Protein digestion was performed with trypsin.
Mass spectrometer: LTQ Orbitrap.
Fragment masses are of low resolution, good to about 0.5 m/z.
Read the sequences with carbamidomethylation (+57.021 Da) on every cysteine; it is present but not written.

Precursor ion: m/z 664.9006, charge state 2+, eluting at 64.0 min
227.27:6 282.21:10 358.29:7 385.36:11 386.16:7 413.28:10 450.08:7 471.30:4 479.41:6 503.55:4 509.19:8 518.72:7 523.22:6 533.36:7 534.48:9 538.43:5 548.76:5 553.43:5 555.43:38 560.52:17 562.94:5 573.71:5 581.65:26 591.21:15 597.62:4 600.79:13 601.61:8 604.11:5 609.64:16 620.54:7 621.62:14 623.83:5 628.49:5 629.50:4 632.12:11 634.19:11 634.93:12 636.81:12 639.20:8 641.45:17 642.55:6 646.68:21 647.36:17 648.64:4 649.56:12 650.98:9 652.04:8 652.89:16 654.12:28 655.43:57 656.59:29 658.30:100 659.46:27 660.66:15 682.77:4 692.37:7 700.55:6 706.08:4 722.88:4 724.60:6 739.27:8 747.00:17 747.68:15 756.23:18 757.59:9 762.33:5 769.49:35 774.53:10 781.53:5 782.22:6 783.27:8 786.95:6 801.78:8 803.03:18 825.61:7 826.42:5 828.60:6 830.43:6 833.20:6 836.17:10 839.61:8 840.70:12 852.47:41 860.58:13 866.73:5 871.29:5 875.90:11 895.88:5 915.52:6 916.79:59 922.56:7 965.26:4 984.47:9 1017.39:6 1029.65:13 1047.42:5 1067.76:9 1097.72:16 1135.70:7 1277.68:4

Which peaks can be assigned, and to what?
282.21 b3-H2O+
385.36 a4+ or y7++
413.28 b4+
538.43 y5-NH3+
555.43 y5+
560.52 b5+
655.43 precursor-H2O++
769.49 y7+
774.53 b7+
916.79 y8+
984.47 b9+
1029.65 y9+
1097.72 b10+

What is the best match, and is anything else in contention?
VSLIFDVPILGR (99%)

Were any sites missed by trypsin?
It has none.